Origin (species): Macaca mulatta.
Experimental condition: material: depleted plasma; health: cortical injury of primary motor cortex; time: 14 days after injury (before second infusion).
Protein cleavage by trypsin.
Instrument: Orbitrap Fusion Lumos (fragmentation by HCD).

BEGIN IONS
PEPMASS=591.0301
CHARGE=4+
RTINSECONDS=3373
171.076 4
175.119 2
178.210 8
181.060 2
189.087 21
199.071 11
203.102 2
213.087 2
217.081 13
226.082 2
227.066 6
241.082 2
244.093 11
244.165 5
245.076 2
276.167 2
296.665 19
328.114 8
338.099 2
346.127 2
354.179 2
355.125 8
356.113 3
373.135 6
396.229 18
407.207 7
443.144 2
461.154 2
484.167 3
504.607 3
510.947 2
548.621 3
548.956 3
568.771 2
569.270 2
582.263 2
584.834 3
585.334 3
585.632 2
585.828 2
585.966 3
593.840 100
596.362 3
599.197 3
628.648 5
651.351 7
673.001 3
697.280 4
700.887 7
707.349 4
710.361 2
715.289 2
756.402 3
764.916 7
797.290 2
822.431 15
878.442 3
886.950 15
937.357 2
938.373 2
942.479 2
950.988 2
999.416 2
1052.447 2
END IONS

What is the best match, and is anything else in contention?
1. DTEDQEDQVDPRLIDGKMTR (firm)

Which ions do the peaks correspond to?
m/z 175.119: y1
m/z 189.087: a2
m/z 199.071: b2-18
m/z 213.087: DP internal
m/z 217.081: b2
m/z 227.066: ED-18 internal
m/z 244.093: DQ internal
m/z 245.076: ED internal
m/z 276.167: y2
m/z 296.665: y5(2+)
m/z 328.114: b3-18
m/z 346.127: b3
m/z 354.179: y6(2+)
m/z 355.125: EDQ-18 internal
m/z 373.135: EDQ internal
m/z 396.229: y10(3+)
m/z 407.207: y3
m/z 443.144: b4-18
m/z 461.154: b4
m/z 548.621: y14(3+)
m/z 548.956: y14(3+) isotope
m/z 584.834: y10-18(2+)
m/z 585.334: y10-18(2+) isotope
m/z 593.840: y10(2+)
m/z 651.351: y11(2+)
m/z 700.887: y12(2+)
m/z 707.349: y6
m/z 756.402: y13-17(2+)
m/z 764.916: y13(2+)
m/z 822.431: y14(2+)
m/z 878.442: y15-17(2+)
m/z 886.950: y15(2+)
m/z 950.988: y16(2+)

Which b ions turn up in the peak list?
b2, b3 and b4.

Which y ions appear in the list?
y1, y2, y3, y5, y6, y10, y11, y12, y13, y14, y15 and y16.

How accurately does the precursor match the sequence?
Error in ppm: -0.1 (calculated m/z 591.0301).

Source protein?
Vitamin K-dependent protein C (EGK_05773, G7NB47), residues 247 to 266; number of other genes with the same peptide: 1.